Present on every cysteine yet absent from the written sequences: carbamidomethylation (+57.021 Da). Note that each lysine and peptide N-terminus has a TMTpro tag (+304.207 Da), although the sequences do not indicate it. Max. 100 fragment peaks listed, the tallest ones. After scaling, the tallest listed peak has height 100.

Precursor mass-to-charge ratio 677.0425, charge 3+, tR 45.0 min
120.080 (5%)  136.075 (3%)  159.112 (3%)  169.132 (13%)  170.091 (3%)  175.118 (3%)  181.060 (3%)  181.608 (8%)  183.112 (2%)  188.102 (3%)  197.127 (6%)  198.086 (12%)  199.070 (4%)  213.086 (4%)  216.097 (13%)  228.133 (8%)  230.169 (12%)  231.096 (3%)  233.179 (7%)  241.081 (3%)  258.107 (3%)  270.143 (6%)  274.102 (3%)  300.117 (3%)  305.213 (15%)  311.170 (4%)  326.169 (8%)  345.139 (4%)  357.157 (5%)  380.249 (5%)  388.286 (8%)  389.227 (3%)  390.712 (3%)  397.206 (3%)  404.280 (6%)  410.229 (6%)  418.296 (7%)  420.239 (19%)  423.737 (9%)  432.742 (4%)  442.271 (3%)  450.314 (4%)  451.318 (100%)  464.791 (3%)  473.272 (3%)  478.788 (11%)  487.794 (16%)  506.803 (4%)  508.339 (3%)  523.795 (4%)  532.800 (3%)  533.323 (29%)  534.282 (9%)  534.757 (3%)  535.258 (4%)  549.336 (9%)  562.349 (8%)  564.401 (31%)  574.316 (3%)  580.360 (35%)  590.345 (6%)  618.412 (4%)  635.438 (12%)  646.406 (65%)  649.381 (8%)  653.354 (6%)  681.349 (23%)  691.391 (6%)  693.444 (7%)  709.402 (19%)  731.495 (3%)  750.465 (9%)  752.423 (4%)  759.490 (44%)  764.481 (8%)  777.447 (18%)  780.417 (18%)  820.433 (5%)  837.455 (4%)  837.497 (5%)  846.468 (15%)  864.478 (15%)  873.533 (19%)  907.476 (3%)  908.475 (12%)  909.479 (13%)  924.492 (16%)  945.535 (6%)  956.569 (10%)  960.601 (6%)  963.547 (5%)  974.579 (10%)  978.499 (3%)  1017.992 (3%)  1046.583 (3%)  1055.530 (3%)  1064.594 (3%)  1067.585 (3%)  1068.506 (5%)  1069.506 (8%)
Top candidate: DLLLNTMSQEEK
Probability: 0.99
Competing matches: none in contention
Formula: C75[13C]14H151N17[15N]4O29S; Calculated mass: 2028.1058 Da; Precursor mass error: -0.1 ppm; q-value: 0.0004; Species: Homo sapiens; Order not fixed by the main ion series: none
Peak labels:
188.102: int(NT-CO)
198.086: int(NT-H2O)
216.097: int(NT)
228.133: int(LN)
258.107: int(QE)
305.213: whole tag
345.139: int(SQE)
410.229: y4-H2O++
420.239: b1
451.318: y1
533.323: b2
562.349: y2-H2O
580.360: y2
618.412: a3
646.406: b3
691.391: y3-H2O
709.402: y3
731.495: a4
759.490: b4
820.433: y4-NH3
837.455: y4
873.533: b5
924.492: y5
956.569: b6-H2O
974.579: b6
1055.530: y6
Probably mixed in: LMEVSVTESGEIK (3+), giving b2 549.336, y2 564.401, y3 693.444, y4 750.465, b4 777.447, y5 837.497, b5 864.478, b6 963.547, b7 1064.594, y7 1067.585

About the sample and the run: Sample origin: Homo sapiens. Conditions of this sample: material: Merkel cell carcinoma cells. Cleaved with trypsin. The fragmentation method was HCD, and the measurements were made on Orbitrap Eclipse.